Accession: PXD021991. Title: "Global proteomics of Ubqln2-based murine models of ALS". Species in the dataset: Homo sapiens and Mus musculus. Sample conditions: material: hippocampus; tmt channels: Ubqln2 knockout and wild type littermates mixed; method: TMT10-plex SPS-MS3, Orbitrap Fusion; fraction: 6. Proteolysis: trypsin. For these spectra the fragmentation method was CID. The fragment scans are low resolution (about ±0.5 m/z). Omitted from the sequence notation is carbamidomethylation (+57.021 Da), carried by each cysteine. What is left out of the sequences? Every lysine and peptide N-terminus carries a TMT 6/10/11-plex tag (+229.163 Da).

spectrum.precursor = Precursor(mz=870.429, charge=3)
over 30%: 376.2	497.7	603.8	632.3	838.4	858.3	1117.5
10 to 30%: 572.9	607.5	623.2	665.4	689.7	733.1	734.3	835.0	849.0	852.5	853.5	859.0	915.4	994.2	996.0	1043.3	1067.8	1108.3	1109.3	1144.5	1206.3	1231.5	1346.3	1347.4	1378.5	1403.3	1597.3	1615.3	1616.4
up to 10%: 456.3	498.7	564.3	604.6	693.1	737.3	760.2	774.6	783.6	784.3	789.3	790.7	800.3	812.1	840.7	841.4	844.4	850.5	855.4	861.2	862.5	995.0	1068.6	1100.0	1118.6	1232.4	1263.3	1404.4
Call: LLMQAEQTSDGPDPCDM[Oxidation]VK (firm)
Modified residues: oxidation on M17
Chemical formula: C103[13C]8H183N25[15N]2O38S3
Theoretical neutral mass: 2608.2589 Da
Share of listed intensity explained: 53%
Taxon: Mus musculus
Observed mass: 2608.265 Da
Residues whose order the peaks leave open: L1-L2, M3-E6, P14-C15, D16-M17
Peaks accounted for: 376.2 y1, 456.3 b2, 497.7 y6++, 603.8 y8++, 623.2 y9-H2O++, 632.3 y9++, 689.7 y10++, 693.1 b11-H2O++, 733.1 y11++, 737.3 y4, 774.6 y12-H2O++, 783.6 y12++, 915.4 b6, 994.2 y6, 1043.3 b7, 1067.8 b17++, 1108.3 b18-H2O++, 1109.3 y7, 1117.5 b18++, 1144.5 b8, 1206.3 y8, 1231.5 b9, 1232.4 b9 isotope, 1263.3 y9, 1346.3 b10, 1347.4 b10 isotope, 1378.5 y10, 1403.3 b11, 1404.4 b11 isotope